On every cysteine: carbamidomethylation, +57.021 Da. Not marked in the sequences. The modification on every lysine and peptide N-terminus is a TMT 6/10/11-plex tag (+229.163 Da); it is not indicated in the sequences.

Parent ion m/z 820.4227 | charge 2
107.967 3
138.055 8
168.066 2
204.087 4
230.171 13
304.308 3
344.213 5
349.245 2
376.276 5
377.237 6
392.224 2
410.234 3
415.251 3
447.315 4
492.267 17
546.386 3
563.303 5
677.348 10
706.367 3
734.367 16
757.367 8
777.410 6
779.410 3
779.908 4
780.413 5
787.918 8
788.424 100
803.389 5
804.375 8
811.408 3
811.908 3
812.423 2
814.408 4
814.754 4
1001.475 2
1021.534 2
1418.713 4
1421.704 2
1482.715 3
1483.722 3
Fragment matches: cleaved tag 230.171, b1 344.213, y1 376.276, y6 2+ 410.234, b2 415.251, y2 447.315, y3 546.386, b6-CH4SO 757.367, p-CH4SO 2+ 788.424, p-H2O 2+ 811.408, p-NH3 2+ 811.908, y8 1021.534
Peptide matches: {"NAGM(ox)SDGSEVAK": "highly likely, 85%"}
Molecular formula: C61[13C]8H116N16[15N]2O25S | Theoretical neutral mass: 1638.8289 Da | Share of listed intensity explained: 51% | Bonds covered: 7 of 11 | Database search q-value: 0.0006 | Neutral mass: 1638.831 Da | Termini: one end was not made by the enzyme

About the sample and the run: The sample under study is from Rattus norvegicus. Sample details: material: adenohypophysis; multiplexed conditions: negative control and GnRH (gonadorelin) treated. The enzyme used for digestion was trypsin. Tandem mass spectra were obtained on Q Exactive HF by means of HCD fragmentation.